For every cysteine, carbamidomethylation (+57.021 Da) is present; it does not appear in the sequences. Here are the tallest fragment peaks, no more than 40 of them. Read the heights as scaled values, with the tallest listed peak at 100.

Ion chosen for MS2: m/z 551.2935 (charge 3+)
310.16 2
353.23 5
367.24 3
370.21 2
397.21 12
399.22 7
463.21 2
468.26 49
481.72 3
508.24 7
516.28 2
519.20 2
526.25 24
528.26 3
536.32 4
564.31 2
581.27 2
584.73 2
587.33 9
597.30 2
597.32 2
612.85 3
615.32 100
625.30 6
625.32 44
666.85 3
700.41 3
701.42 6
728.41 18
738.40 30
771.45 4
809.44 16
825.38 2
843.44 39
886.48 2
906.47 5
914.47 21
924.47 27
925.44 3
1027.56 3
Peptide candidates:
1. RPVDFIDALVESYK: 0.99
Molecular formula: C76H118N18O23
Error: -1.8 ppm
Bond coverage: 9 of 13
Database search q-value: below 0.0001
Measured neutral mass: 1650.859 Da
Stretches of unproven order: R1-V3, S12-K14
Peak labels: 397.21: y3; 526.25: y4; 625.32: y5; 738.40: y6; 809.44: y7; 924.47: y8; 353.23: b3; 468.26: b4; 615.32: b5; 728.41: b6; 843.44: b7; 914.47: b8; 1027.56: b9; 508.24: y4-H2O; 906.47: y8-H2O; 597.32: b5-H2O; 587.33: a5; 700.41: a6; 886.48: a8; 399.22: DALV internal

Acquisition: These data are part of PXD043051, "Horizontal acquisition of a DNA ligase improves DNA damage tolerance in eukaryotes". The sample was taken from Adineta vaga. Conditions of this sample: material: whole animal soluble protein extract. Digestion was done with trypsin. MS instrument: timsTOF Pro.